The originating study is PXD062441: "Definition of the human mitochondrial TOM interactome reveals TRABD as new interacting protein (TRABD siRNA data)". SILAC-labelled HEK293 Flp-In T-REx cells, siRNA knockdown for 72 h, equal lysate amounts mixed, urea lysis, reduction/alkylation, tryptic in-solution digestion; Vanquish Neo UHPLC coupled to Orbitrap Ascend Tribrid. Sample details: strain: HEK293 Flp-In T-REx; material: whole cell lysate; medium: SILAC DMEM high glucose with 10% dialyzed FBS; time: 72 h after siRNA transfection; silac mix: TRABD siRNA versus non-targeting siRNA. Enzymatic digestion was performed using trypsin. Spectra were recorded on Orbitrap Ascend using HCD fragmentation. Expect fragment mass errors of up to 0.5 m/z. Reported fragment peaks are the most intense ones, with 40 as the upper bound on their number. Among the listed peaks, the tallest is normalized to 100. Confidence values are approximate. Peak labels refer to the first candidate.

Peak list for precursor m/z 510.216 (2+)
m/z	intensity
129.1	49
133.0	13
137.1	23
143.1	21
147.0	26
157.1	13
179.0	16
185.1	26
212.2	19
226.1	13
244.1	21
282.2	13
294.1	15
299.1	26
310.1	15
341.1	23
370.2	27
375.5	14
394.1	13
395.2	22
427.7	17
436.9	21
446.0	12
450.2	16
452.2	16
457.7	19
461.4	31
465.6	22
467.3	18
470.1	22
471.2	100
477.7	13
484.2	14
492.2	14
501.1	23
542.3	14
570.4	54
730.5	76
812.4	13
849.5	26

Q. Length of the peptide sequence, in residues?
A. 9 residues in total.

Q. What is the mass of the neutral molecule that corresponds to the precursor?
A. 1018.417 Da, obtained as 2 × (m/z − 1.00728).

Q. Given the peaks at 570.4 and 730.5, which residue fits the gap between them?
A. Observed difference: 160.1. Matching residue: cysteine (C) with carbamidomethylation. Residue mass: 160.0.

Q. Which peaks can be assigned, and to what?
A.
185.1  y1 +R[Label:13C(6)15N(4)]
299.1  y3 +GG
370.2  y4 +A
471.2  y5 +T
570.4  y6 +V
730.5  y7 +C[Carbamidomethyl]
450.2  b3 +EC[Carbamidomethyl]C[Carbamidomethyl]
282.2  y3-NH3
501.1  precursor-H2O++

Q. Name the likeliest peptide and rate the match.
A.
1) EC[Carbamidomethyl]C[Carbamidomethyl]VTAGGR[Label:13C(6)15N(4)] [0.99]

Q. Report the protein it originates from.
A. U3 small nucleolar RNA-interacting protein 2 (RRP9, O43818), residues 295 to 303.

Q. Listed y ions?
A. y1, y3, y4, y5, y6 and y7.

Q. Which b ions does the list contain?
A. b3.

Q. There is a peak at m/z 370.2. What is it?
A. The identity of the m/z 370.2 peak is y4: the last 4 residues (AGGR), charge 1+.